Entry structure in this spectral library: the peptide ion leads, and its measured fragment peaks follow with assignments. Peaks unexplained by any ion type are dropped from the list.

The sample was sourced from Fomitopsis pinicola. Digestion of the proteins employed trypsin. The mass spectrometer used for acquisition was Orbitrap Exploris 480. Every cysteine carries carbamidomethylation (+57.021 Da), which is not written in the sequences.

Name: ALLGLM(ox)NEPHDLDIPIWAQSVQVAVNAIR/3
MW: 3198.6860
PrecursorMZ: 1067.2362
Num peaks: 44
157.13 13 a2
159.09 63 W immonium
175.12 39 y1
183.15 36 int(IP-CO)
185.13 14 b2
198.09 7 int(QS-H2O)
200.10 8 int(AQ)
211.14 24 int(IP)
216.10 8 int(QS)
228.13 8 int(VQ)
258.12 11 int(WA)
288.20 11 y2
355.24 12 b4
359.24 8 y3
386.18 9 int(WAQ)
397.22 24 int(PIW)
473.28 27 y4
572.36 28 y5
578.26 9 int(PHDLD)
596.32 13 int(PIWAQ)
643.39 69 y6
683.36 10 int(PIWAQS)
691.35 12 int(PHDLDI)
709.34 11 b13-H2O++
718.35 24 b13++
742.46 49 y7
774.90 10 b14++
823.41 15 b15++
858.45 16 b8
870.52 100 y8
969.58 54 y9
1008.53 7 b18++
1056.61 89 y10
1167.64 16 y11-NH3
1184.67 69 y11
1238.67 13 y12-NH3
1255.71 73 y12
1320.64 8 b12
1435.68 39 b13
1441.79 39 y13
1484.77 15 b14-CH4SO
1548.78 58 b14
1651.93 27 y15
1758.90 23 b16
Est. probability: 0.99

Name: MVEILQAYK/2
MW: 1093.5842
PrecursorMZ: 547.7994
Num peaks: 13
129.10 24 y1-H2O
136.08 21 Y immonium
147.11 15 y1
203.12 100 a2
229.12 9 int(VE)
231.12 18 b2
310.18 8 y2
381.21 10 y3
509.27 13 y4
622.36 22 y5
735.44 16 y6
864.48 29 y7
963.54 11 y8
Est. probability: 0.99

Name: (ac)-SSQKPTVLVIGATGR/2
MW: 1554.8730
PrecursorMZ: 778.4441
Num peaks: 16
129.07 3 int(GA)
130.05 4 b1
175.12 3 y1
198.09 8 int(SQ-H2O)
199.07 8 b2-H2O
216.10 18 int(SQ)
327.13 5 b3-H2O
345.14 3 b3
461.24 5 y5
574.33 4 y6
606.39 5 y12++
673.40 5 y7
786.48 12 y8
986.60 5 y10
1083.65 100 y11
1211.74 4 y12
Est. probability: 0.99